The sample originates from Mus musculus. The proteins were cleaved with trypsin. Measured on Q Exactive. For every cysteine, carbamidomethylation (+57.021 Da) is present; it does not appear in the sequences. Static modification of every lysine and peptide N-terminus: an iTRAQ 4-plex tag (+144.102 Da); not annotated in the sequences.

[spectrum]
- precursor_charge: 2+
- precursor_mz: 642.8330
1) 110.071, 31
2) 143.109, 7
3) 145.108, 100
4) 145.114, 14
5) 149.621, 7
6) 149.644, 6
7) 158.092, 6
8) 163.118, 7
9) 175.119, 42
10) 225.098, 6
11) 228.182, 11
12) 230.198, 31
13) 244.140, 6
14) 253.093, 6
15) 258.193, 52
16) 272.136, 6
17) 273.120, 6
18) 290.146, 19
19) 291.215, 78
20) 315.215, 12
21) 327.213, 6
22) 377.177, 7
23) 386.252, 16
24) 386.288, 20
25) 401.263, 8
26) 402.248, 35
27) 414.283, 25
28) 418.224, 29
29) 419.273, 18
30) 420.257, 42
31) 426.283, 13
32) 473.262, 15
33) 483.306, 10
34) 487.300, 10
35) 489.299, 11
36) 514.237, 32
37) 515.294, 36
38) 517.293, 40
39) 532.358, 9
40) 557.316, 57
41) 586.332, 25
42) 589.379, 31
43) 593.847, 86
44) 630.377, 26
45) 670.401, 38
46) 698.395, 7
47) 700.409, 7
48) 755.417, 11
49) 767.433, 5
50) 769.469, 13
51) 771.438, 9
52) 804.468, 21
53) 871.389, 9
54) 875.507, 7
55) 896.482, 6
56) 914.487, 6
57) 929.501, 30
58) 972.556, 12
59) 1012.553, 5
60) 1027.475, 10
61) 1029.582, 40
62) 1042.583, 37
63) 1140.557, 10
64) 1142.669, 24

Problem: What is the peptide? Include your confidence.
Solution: LGVIEDHSN[+0.9840]R
Posterior probability: 99%

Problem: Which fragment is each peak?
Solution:
145.108 → tag ion
258.193 → b(1)
175.119 → y(1)
514.237 → y(4)
230.198 → a(1)
110.071 → imm(H)
414.283 → b(3)
386.288 → a(3)
290.146 → y(2)
315.215 → b(2)
1027.475 → y(9)
771.438 → b(6)
871.389 → y(7)
377.177 → y(3)
273.120 → y(2)-NH3
158.092 → y(1)-NH3
272.136 → y(2)-H2O

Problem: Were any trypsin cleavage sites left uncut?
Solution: None.

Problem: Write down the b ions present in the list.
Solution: b1, b2, b3 and b6.